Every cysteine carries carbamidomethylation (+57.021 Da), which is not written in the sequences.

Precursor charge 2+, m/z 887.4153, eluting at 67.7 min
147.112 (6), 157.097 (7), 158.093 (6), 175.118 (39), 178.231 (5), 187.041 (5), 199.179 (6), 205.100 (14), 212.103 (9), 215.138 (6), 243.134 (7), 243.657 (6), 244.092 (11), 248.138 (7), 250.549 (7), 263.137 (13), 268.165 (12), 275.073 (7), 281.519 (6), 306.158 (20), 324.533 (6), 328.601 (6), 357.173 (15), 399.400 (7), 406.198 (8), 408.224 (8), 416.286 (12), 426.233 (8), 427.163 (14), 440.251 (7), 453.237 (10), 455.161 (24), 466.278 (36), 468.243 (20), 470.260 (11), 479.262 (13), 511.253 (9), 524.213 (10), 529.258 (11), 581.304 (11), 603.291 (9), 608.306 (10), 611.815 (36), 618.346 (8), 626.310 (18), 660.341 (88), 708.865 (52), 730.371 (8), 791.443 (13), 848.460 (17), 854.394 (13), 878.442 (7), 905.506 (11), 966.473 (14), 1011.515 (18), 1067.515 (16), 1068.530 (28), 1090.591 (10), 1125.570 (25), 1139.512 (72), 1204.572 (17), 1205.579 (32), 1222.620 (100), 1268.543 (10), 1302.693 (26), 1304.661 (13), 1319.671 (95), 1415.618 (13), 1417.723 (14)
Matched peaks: 158.093 -> y(1)-NH3 | 175.118 -> y(1) | 212.103 -> PGG internal | 268.165 -> GPI internal | 427.163 -> a(4) | 455.161 -> b(4) | 466.278 -> y(3) | 581.304 -> y(4) | 611.815 -> y(11)++ | 660.341 -> y(12)++ | 708.865 -> y(13)++ | 791.443 -> y(6) | 848.460 -> y(7) | 1011.515 -> y(8) | 1125.570 -> y(10) | 1205.579 -> y(11)-NH3 | 1222.620 -> y(11) | 1319.671 -> y(12)
First choice: [Gln->pyro-Glu]-QDMPPPGGYGPIDYKR
Confidence: very strong, 99%
Elemental formula: C80H116N20O24S | Calculated mass: 1772.8192 Da | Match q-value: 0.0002 | Organism: Homo sapiens
Further peaks fit a co-eluting peptide: GGELLVHTGFLGSSQDR, charge 2, m/z 886.95; its peaks: 244.092 -> b(3) | 470.260 -> b(5) | 1067.515 -> y(10) | 1204.572 -> y(11)

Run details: organism=Homo sapiens. Sample details: material: retinal pigment epithelium, organelle-enriched fraction; clinical group: early AMD (Minnesota Grading System stage 2). enzyme=trypsin. The instrument in this experiment was Orbitrap Fusion Lumos.